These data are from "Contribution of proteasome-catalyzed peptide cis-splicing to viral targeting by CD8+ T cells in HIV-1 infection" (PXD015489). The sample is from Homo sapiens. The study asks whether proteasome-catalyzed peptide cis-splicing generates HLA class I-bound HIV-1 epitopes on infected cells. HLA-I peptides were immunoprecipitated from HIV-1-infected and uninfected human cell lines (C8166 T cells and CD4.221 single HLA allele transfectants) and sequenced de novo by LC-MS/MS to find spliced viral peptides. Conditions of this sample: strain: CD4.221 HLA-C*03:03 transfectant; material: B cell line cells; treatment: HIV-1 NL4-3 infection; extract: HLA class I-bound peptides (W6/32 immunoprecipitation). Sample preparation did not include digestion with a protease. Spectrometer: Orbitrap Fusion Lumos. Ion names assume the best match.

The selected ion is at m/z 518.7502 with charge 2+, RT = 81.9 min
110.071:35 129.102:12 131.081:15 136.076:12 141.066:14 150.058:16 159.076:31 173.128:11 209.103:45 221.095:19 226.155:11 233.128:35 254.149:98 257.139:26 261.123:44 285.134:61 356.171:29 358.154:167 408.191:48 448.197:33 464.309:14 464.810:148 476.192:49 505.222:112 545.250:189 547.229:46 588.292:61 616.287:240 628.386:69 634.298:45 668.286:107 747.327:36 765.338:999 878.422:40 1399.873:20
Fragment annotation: y1 +M 150.058 | y2 +A 221.095 | y3 +H 358.154 | y4 +F 505.222 | y5 +Y 668.286 | y6 +P 765.338 | y7 +I 878.422 | b2 +AS 159.076 | b2-H2O 141.066 | b3-H2O 254.149 | a2 131.081 | HA internal 209.103 | PY-CO internal 233.128 | FH-CO internal 257.139 | PY internal 261.123 | FH internal 285.134 | FHA internal 356.171 | PYF internal 408.191 | YFH internal 448.197 | PYFH internal 545.250 | PYFHA internal 616.287 | imm. H 110.071 | imm. Y 136.076
ID: ASIPYFHAM
How sure: secure, 99%
PTMs: none
Molecular formula: C49H69N11O12S
Calculated monoisotopic mass: 1035.4848 Da
Mass error: +1.0 ppm
Matched intensity: 82%
Backbone bonds with an ion: 7 of 8
Source protein: Kelch-like protein 18 (KLHL18, O94889)
Location: 58-66
Protein's organism: Homo sapiens
Measured neutral mass: 1035.486 Da
Order not fixed by the main ion series: A1-S2